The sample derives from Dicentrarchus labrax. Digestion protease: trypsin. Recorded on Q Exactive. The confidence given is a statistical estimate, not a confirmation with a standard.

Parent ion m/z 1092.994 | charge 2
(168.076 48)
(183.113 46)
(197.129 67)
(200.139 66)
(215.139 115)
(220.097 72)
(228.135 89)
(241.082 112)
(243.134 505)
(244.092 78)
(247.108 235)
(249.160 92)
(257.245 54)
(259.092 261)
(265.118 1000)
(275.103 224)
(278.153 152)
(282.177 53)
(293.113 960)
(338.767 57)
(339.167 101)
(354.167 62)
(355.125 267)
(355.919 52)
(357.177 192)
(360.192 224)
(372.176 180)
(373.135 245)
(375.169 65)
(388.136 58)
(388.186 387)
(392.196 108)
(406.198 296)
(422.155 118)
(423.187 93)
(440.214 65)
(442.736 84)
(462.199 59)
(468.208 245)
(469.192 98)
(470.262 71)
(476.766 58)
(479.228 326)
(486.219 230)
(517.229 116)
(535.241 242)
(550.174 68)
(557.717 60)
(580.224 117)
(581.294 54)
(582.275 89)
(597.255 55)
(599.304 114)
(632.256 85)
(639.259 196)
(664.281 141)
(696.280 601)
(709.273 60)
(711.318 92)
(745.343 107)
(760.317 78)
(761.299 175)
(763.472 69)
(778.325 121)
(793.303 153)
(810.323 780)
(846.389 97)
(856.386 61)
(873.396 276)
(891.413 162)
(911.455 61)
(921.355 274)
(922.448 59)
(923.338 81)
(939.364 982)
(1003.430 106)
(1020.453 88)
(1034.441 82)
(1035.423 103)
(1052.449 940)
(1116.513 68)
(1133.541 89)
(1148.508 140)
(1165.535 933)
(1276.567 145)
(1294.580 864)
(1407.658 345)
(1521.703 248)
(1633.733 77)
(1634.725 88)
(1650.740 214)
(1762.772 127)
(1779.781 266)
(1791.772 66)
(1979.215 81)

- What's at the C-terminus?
  It is lysine (K).

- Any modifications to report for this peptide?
  Yes, it bears carbamidomethylation on C14.

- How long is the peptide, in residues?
  It has 18 residues.

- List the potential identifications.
  #1 EYIEENLELLENGC[Carbamidomethyl]SNMK, probability 99%

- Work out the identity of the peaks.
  {"278.153": "y2", "392.196": "y3", "479.228": "y4", "639.259": "y5", "696.280": "y6", "810.323": "y7", "939.364": "y8", "1052.449": "y9", "1165.535": "y10", "1294.580": "y11", "1407.658": "y12", "1521.703": "y13", "1650.740": "y14", "1779.781": "y15", "293.113": "b2", "406.198": "b3", "535.241": "b4", "664.281": "b5", "778.325": "b6", "891.413": "b7", "1020.453": "b8", "1133.541": "b9", "375.169": "y3-NH3", "462.199": "y4-NH3", "793.303": "y7-NH3", "921.355": "y8-H2O", "1034.441": "y9-H2O", "1035.423": "y9-NH3", "1148.508": "y10-NH3", "1276.567": "y11-H2O", "1633.733": "y14-NH3", "1762.772": "y15-NH3", "275.103": "b2-H2O", "388.186": "b3-H2O", "517.229": "b4-H2O", "760.317": "b6-H2O", "761.299": "b6-NH3", "873.396": "b7-H2O", "1003.430": "b8-NH3", "1116.513": "b9-NH3", "265.118": "a2", "200.139": "int(NL-CO)", "215.139": "int(IE-CO)", "228.135": "int(NL)", "241.082": "int(EE-H2O)", "243.134": "int(IE)", "244.092": "int(EN)", "259.092": "int(EE)", "339.167": "int(ENL-H2O)", "354.167": "int(IEE-H2O)", "355.125": "int(EEN-H2O)", "357.177": "int(ENL)", "372.176": "int(IEE)", "373.135": "int(EEN)", "470.262": "int(NLEL)", "486.219": "int(IEEN)", "1634.725": "y14-NH3 M+1"}

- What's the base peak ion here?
  m/z 265.118 is due to a2, that is, the first 2 residues (EY), charge 1+, minus CO.

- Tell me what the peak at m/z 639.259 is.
  You are looking at y5 at m/z 639.259, which corresponds to the last 5 residues (CSNMK), charge 1+.

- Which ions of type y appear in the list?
  y2, y3, y4, y5, y6, y7, y8, y9, y10, y11, y12, y13, y14 and y15.